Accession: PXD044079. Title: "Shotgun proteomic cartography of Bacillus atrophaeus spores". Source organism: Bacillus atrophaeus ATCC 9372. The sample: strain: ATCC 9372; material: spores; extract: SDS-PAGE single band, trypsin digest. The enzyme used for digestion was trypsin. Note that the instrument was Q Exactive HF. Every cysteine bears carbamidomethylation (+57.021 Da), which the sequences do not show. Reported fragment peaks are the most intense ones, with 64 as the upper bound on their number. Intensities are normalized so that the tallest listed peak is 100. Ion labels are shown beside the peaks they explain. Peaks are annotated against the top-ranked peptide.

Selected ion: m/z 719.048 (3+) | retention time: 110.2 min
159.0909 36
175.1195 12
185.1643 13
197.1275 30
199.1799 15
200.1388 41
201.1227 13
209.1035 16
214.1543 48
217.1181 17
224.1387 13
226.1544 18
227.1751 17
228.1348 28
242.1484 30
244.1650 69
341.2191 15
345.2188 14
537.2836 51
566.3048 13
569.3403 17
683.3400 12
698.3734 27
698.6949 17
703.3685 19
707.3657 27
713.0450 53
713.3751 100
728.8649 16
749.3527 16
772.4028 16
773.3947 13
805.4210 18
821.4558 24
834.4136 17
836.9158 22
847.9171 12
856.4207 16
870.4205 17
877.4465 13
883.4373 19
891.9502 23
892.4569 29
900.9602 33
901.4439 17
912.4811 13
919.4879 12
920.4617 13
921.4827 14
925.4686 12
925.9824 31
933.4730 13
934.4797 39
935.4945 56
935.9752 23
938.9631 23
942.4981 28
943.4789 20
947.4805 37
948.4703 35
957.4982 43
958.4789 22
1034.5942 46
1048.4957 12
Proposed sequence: unknown
Precursor neutral mass: 2154.122 Da